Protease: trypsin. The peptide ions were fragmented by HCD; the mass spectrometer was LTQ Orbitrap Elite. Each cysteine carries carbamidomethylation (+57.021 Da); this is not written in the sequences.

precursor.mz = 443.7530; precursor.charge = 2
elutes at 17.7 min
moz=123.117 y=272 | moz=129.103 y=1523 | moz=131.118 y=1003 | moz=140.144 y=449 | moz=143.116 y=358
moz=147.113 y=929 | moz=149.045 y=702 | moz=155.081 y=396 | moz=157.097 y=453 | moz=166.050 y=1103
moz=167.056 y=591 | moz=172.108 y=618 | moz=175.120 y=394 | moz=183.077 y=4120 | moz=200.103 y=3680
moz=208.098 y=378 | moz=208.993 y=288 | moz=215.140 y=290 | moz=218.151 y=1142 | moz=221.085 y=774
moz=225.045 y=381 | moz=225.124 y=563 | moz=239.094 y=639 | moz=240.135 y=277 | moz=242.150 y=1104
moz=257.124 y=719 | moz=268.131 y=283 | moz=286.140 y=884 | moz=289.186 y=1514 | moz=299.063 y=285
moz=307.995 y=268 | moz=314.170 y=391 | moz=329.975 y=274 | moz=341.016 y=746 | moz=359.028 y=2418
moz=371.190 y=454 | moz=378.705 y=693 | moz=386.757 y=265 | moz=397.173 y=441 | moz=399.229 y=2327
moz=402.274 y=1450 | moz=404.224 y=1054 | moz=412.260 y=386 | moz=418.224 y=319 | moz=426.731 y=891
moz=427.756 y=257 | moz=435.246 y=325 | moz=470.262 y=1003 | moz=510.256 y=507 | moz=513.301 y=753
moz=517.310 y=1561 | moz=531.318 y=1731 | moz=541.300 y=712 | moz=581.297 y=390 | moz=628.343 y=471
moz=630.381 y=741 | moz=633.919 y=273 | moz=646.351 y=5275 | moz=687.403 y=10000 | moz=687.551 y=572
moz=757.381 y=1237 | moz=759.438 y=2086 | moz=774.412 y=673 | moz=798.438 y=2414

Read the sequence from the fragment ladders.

The precursor m/z of 443.7530 at charge 2+ translates to a neutral mass of 885.491 Da.

y fragments, read from the C-terminus, starting with one water and one proton (19.018):
y1 147.113: +128.095 = K
y2 218.151: +71.038 = A
y3 289.186: +71.035 = A
y4 402.274: +113.088 = L/I
y5 531.318: +129.044 = a gap consistent with E
y6 630.381: +99.063 = V
y7 687.403: +57.022 = G
Difference between MH+ and the last y ion: 199.10 = a gap that fits A + Q (order open)

The b-ion series, read from the N-terminus, with a start of 1.007 (one proton):
b2 200.103: +199.096 = a gap that fits A + Q (order open)
b3 257.124: +57.021 = G

So far the sequence reads [199.096]GV[129.044]LAAK, with masses in place of the unread parts. L is written for L/I.

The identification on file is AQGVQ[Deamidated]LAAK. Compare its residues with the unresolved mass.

- AQ: calculated 199.096, observed 199.096
- Q[Deamidated]: calculated 129.043, observed 129.044
The whole peptide comes to 885.492 Da, against 885.491 measured.

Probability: 0.99
Matched peaks:
* 687.40 = y7+
* 183.08 = b2-NH3+
* 200.10 = b2+
* 798.44 = y8-NH3+
* 531.32 = y5+
* 129.10 = y1-H2O+
* 289.19 = y3+
* 402.27 = y4+
* 218.15 = y2+
* 147.11 = y1+
* 286.14 = internal GVQ[Deamidated]
* 630.38 = y6+
* 257.12 = b3+
* 172.11 = a2+
* 157.10 = internal GV
* 314.17 = internal Q[Deamidated]LA
* 581.30 = b6-NH3+
* 435.25 = precursor-NH3++